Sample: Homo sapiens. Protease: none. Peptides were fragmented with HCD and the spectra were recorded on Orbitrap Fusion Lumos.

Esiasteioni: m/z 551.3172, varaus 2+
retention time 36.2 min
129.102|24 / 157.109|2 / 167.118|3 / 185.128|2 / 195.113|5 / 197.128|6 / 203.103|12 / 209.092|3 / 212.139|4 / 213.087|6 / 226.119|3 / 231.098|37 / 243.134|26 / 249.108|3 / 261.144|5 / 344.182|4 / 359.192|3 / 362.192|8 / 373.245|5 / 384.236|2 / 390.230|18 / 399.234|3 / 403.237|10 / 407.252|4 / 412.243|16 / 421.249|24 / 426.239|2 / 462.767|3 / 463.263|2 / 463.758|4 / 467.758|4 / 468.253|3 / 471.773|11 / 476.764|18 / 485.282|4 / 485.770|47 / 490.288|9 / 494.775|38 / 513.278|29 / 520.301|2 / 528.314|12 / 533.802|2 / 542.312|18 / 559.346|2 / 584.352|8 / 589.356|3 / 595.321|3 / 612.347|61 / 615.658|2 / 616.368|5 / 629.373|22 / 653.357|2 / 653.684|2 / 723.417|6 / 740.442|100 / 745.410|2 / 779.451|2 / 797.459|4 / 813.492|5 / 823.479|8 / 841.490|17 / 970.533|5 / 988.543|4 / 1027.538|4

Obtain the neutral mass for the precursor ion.
Taking the proton mass 1.00728 off the m/z and then multiplying by 2 gives 1100.620 Da.

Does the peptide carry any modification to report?
Modifications to report: none.

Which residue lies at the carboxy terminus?
The residue is leucine or isoleucine (L/I).

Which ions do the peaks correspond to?
261.144 (y2 +EI), 362.192 (y3 +T), 490.288 (y4 +K), 589.356 (y5 +V), 384.236 (b3 +RIN), 513.278 (b4 +E), 612.347 (b5 +V), 740.442 (b6 +K), 841.490 (b7 +T), 421.249 (b7^2+), 970.533 (b8 +E), 485.770 (b8^2+), 243.134 (y2-18), 344.182 (y3-18), 595.321 (b5-17), 723.417 (b6-17), 823.479 (b7-18), 412.243 (b7-18^2+), 476.764 (b8-18^2+), 485.282 (a4), 584.352 (a5), 813.492 (a7), 542.312 (prec-18^2+), 203.103 (internal TE-28), 213.087 (internal TE-18), 231.098 (internal TE), 359.192 (internal KTE)

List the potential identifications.
#1 RINEVKTEI | very high

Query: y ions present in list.
y2, y3, y4 and y5.

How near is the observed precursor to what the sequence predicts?
Against the calculated m/z of 551.3168, the error is +0.8 ppm.

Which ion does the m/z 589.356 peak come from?
At m/z 589.356 the ion is y5, which denotes the last 5 residues (VKTEI), charge 1+.

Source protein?
Twinfilin-2 (TWF2, Q6IBS0), residues 158 to 166.